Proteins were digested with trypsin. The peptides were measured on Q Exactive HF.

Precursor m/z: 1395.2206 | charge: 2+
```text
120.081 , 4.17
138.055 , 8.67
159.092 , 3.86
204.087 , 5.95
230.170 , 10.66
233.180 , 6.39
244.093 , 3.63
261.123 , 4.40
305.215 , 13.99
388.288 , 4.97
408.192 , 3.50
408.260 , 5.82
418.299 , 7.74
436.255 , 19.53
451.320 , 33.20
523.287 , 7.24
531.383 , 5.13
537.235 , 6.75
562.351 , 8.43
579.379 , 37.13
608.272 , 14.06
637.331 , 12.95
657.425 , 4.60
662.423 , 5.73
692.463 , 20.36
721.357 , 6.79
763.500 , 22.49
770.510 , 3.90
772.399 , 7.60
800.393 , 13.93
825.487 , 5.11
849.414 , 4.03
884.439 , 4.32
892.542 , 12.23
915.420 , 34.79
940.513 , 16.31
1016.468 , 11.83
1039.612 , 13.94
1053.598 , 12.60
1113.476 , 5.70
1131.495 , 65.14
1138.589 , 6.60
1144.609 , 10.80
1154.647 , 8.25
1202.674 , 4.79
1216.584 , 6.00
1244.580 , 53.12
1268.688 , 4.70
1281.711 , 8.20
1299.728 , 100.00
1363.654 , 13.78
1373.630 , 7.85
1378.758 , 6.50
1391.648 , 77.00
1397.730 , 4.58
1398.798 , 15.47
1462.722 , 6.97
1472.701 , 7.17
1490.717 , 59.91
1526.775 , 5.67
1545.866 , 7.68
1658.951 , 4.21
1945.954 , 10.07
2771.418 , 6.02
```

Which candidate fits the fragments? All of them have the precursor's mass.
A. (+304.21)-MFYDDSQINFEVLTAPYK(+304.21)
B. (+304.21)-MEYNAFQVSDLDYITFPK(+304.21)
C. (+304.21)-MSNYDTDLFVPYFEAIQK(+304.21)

Option: C; peptide: (+304.21)-MSNYDTDLFVPYFEAIQK(+304.21). For the b and y ions, the match counts are 2 for A, 2 for B and 21 for C.

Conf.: 99%
Peak identities: 1299.728 [y8] | 1391.648 [b9] | 1131.495 [b7] | 1490.717 [b10] | 1244.580 [b8] | 579.379 [y2] | 915.420 [b5] | 451.320 [y1] | 763.500 [y4] | 692.463 [y3] | 436.255 [b1] | 1398.798 [y9] | 608.272 [int PYFEA] | 305.215 [tag ion] | 1039.612 [y6] | 800.393 [b4] | 1363.654 [a9] | 637.331 [b3] | 892.542 [y5] | 1016.468 [b6] | 562.351 [y2-NH3] | 1281.711 [y8-H2O] | 1373.630 [b9-H2O] | 1545.866 [y10] | 772.399 [a4] | 523.287 [b2] | 1472.701 [b10-H2O] | 1462.722 [a10] | 721.357 [int PYFEAI] | 537.235 [int PYFE] | 1216.584 [a8] | 408.260 [a1] | 1113.476 [b7-H2O] | 1202.674 [y7] | 261.123 [int PY] | 1658.951 [y11] | 120.081 [imm. F] | 408.192 [int PYF]